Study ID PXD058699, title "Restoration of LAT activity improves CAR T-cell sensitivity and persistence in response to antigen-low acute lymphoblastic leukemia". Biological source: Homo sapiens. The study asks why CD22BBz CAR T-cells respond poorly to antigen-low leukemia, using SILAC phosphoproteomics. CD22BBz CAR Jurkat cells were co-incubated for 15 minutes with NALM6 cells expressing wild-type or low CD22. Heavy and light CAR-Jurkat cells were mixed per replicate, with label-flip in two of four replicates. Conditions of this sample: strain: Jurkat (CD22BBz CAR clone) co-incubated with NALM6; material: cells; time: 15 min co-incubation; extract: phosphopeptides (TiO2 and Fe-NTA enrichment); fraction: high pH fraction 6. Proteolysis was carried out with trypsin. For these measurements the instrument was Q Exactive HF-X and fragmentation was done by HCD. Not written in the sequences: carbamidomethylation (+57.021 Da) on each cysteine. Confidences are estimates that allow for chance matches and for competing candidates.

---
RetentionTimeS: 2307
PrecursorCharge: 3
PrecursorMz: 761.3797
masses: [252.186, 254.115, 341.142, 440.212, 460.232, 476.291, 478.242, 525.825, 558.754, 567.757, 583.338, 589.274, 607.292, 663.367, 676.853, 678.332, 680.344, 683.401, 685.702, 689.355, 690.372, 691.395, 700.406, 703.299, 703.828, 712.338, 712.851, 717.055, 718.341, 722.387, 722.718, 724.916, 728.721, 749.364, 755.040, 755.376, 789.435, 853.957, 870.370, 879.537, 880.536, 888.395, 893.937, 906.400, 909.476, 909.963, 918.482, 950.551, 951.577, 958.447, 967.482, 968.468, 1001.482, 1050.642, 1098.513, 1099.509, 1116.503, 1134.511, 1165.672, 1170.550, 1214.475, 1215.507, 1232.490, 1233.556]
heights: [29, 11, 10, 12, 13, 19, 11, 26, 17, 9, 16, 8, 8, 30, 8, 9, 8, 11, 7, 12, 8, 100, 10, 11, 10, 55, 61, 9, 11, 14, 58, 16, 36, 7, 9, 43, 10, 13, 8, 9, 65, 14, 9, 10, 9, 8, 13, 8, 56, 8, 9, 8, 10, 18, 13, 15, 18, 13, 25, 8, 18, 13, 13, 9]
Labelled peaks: y2 (252.19); y6 (691.40); y8 (880.54); y9 (951.58); y9^2+ (476.29); y10 (1050.64); y10^2+ (525.83); y11 (1165.67); y11^2+ (583.34); y13^2+ (683.40); y18^3+ (689.36); b4 (478.24); b5 (607.29); b10 (1232.49); y14-H3PO4^2+ (724.92); y15-H3PO4^2+ (789.44); y16-H3PO4^2+ (853.96); y16-H2O^2+ (893.94); y17-H3PO4^2+ (918.48); b4-H2O (460.23); b5-H2O (589.27); b8-H3PO4 (906.40); b10-H3PO4 (1134.51); b10-H2O (1214.48); b10-H3PO4^2+ (567.76); precursor-H3PO4^3+ (728.72); precursor-H2O^3+ (755.38); internal-PNEV (440.21)
Peptide: ESK[Label:2H(4)]EEET[Phospho]SIDVAGK[Label:2H(4)]PNEVTK[Label:2H(4)] [0.80] or ESK[Label:2H(4)]EEETS[Phospho]IDVAGK[Label:2H(4)]PNEVTK[Label:2H(4)] [0.20]
Localization is not certain.
Species: Homo sapiens; Neutral mass: 2281.117 Da